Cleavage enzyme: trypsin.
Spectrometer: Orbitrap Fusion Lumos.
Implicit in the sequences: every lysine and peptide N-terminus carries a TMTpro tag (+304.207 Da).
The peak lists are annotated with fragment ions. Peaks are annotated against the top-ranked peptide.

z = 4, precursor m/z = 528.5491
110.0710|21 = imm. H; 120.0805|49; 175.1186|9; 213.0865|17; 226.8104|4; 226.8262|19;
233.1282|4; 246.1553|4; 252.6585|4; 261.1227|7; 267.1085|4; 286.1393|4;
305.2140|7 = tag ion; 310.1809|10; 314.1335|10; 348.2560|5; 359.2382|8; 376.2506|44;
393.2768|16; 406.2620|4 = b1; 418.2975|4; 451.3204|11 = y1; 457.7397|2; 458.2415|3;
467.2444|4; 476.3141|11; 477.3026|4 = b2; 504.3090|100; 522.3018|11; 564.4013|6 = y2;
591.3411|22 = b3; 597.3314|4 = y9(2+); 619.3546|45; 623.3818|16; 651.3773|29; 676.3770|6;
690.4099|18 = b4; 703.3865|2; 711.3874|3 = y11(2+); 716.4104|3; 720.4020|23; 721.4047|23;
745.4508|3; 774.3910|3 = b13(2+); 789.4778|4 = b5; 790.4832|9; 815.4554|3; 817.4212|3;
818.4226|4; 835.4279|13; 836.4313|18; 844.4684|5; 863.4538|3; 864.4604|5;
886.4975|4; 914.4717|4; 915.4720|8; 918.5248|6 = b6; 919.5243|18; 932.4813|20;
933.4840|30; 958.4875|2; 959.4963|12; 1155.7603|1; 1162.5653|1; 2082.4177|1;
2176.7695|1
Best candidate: TANVVEHAAAAADLK + a sodium ion in place of a proton (+21.982 Da) (site open) (40%)
Precursor neutral mass: 2110.167 Da